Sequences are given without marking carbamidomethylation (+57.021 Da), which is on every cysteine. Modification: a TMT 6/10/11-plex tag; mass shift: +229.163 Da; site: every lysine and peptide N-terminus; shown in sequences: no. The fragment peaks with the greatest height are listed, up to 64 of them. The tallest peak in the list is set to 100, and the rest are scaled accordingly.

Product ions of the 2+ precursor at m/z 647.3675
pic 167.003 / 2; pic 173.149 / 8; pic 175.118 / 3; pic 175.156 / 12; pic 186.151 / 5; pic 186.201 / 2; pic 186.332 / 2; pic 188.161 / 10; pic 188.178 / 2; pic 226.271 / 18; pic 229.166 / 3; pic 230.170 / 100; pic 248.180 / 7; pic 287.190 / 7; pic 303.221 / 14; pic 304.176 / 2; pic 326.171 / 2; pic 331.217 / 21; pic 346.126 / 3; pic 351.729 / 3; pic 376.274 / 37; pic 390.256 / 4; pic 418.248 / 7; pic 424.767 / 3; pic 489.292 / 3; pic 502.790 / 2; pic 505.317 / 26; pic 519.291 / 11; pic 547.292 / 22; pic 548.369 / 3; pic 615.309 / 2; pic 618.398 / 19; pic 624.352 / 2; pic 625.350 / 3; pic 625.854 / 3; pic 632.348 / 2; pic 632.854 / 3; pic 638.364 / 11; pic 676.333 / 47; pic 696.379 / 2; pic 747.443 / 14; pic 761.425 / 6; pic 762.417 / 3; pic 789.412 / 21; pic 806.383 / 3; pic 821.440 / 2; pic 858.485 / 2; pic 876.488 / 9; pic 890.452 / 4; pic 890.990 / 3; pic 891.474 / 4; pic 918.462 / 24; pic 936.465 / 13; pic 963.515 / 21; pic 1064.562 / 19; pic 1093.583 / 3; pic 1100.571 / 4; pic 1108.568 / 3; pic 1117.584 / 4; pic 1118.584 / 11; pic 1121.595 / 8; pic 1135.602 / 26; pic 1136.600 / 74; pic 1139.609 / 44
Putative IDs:
1) TSEEIEK (confidence 0.99)
Error: -1.9 ppm
Cleavages seen: 6 of 6
Fragment ions: [(230.170, "cleaved tag"), (676.333, "b4"), (376.274, "y1"), (505.317, "y2"), (918.462, "b6"), (547.292, "b3"), (331.217, "b1"), (789.412, "b5"), (963.515, "y6"), (618.398, "y3"), (747.443, "y4"), (303.221, "a1"), (638.364, "prec-H2O++"), (519.291, "a3"), (876.488, "y5"), (418.248, "b2"), (761.425, "a5"), (390.256, "a2"), (346.126, "int. SEE")]

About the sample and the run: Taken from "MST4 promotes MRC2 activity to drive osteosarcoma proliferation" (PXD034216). The sample was taken from Homo sapiens. Sample conditions: strain: SaOS-2; material: osteosarcoma cells; tmt mix: MST4 overexpression and empty vector control, three replicates each. enzyme=trypsin. The mass spectrometer used was Orbitrap Fusion, with HCD as the fragmentation method.